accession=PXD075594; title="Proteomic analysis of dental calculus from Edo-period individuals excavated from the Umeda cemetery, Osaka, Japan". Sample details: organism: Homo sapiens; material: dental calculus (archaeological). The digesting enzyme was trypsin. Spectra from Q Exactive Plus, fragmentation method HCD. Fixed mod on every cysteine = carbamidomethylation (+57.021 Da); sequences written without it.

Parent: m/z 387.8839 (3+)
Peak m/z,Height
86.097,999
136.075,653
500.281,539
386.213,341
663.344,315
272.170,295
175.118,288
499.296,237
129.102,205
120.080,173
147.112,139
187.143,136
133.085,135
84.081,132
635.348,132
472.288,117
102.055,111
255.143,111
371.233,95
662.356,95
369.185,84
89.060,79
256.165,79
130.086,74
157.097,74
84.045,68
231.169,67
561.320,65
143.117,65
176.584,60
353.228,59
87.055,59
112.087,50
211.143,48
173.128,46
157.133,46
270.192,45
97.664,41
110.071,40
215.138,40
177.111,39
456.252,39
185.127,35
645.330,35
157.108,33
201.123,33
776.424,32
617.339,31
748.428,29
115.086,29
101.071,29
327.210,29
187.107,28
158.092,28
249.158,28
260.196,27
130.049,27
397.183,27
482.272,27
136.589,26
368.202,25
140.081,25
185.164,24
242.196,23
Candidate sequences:
1. RITEYLNPR (99%)
Molecular formula: C51H84N16O15
Theoretical neutral mass: 1160.6302 Da
Intensity explained: 72%
Bonds covered: 7 of 8
Precursor neutral mass: 1160.630 Da
Order taken from the database: R1-I2
Matched peaks: {"175.118": "y1", "272.170": "y2", "136.589": "y2 2+", "386.213": "y3", "499.296": "y4", "662.356": "y5", "270.192": "b2", "371.233": "b3", "500.281": "b4", "663.344": "b5", "776.424": "b6", "157.108": "y1-H2O", "158.092": "y1-NH3", "255.143": "y2-NH3", "368.202": "y3-H2O", "369.185": "y3-NH3", "353.228": "b3-H2O", "482.272": "b4-H2O", "645.330": "b5-H2O", "242.196": "a2", "472.288": "a4", "635.348": "a5", "748.428": "a6", "187.143": "int(IT-CO)", "215.138": "int(IT)", "84.045": "E-H2O immonium", "86.097": "L/I immonium", "87.055": "N immonium", "102.055": "E immonium", "112.087": "R-NH3 immonium", "136.075": "Y immonium"}